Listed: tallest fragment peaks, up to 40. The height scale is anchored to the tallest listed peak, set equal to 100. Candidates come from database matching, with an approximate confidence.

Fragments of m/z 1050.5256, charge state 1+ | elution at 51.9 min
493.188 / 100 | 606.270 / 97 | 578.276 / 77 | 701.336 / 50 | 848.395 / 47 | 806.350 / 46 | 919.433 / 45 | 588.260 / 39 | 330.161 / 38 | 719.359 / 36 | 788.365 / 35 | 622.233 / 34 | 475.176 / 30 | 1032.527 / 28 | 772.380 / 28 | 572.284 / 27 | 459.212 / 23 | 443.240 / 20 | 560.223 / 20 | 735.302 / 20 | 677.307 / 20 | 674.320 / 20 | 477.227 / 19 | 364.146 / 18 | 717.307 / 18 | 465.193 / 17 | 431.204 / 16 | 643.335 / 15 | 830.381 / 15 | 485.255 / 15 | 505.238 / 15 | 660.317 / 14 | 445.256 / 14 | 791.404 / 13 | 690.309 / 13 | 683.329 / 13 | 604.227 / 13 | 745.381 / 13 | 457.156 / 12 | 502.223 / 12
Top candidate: FESEILEAI
Assignment confidence: fairly confident, 95%
Modifications: none
Calculated mass: 1049.5281 Da
Precursor mass error: -9.3 ppm
Intensity explained: 57%
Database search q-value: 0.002
Protein match: ATP-dependent RNA helicase A (DHX9, Q08211)
Residues whose order the peaks leave open: F1-S3
Peak labels:
* 445.256 = y4
* 364.146 = b3
* 493.188 = b4
* 606.270 = b5
* 719.359 = b6
* 848.395 = b7
* 919.433 = b8
* 475.176 = b4-H2O
* 588.260 = b5-H2O
* 701.336 = b6-H2O
* 830.381 = b7-H2O
* 465.193 = a4
* 578.276 = a5
* 330.161 = int SEI
* 443.240 = int SEIL
* 485.255 = int EILE

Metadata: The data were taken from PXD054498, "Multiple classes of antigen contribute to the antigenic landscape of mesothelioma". The sample originates from Homo sapiens. Conditions of this sample: material: pleural effusion cells; clinical group: epithelioid malignant pleural mesothelioma; extract: HLA class I peptides (W6/32 immunoprecipitation). Undigested sample; no protease applied. The instrument was Bruker Daltonics timsTOF series.